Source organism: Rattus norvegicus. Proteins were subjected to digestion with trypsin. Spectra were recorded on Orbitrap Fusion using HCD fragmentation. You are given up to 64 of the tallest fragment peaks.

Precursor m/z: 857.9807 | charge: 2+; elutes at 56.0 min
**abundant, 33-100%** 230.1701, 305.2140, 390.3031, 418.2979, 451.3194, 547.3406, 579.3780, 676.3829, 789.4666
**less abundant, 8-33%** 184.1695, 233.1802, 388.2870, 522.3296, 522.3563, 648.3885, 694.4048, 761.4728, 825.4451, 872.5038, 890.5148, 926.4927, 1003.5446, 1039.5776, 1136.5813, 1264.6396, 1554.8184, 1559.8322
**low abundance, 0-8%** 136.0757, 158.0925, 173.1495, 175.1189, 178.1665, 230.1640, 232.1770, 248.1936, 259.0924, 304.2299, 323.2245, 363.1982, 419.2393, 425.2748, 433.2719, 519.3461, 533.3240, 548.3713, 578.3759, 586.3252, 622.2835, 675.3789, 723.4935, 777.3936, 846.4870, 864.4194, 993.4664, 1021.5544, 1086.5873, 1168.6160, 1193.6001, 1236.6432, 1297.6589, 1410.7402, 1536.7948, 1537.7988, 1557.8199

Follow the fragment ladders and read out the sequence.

Converting the precursor at m/z 857.9807 (2+) to neutral mass gives 1713.947 Da.

Here is the y series, read from the C-terminus and starting from water plus a proton (19.018):
y1 451.3194: +432.3016 = K(+304.21)
y2 522.3563: +71.0369 = A
y3 579.3780: +57.0217 = G
y4 694.4048: +115.0268 = D
y5 825.4451: +131.0403 = M
y6 926.4927: +101.0476 = T
y7 1039.5776: +113.0849 = L/I
y8 1168.6160: +129.0384 = E
y9 1297.6589: +129.0429 = E
Step from the last y ion to MH+: 417.30 = L/I with the terminal +304.21

With a proton (1.007) as the starting point, the b ladder from the N-terminus reads:
b1 418.2979: +417.2906 = L/I with the terminal +304.21
b2 547.3406: +129.0427 = E
b3 676.3829: +129.0423 = E
b4 789.4666: +113.0837 = L/I
b5 890.5148: +101.0482 = T
b6 1021.5544: +131.0396 = M
b7 1136.5813: +115.0269 = D
b8 1193.6001: +57.0188 = G
b9 1264.6396: +71.0395 = A
Taking water and the last b ion from MH+ leaves 432.30 = K(+304.21)

(tmtpro)-LEEITMDGAK(tmtpro) is the matched peptide, and its calculated mass is 1713.947 Da. The steps do not tell L from I, so the letters chosen there are not shown by the ladders.

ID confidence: 99%
Peak assignments: b3 (676.3829) | y3 (579.3780) | b1 (418.2979) | y1 (451.3194) | b2 (547.3406) | tag ion (305.2140) | b4 (789.4666) | a1 (390.3031) | b7 (1136.5813) | y6 (926.4927) | y4 (694.4048) | b5 (890.5148) | y5 (825.4451) | a3 (648.3885) | y2 (522.3563) | b5-H2O (872.5038) | a4 (761.4728) | b6-H2O (1003.5446) | y7 (1039.5776) | b9 (1264.6396) | a2 (519.3461) | b8 (1193.6001) | b6 (1021.5544) | y9 (1297.6589) | y8 (1168.6160) | a9 (1236.6432) | int EE (259.0924)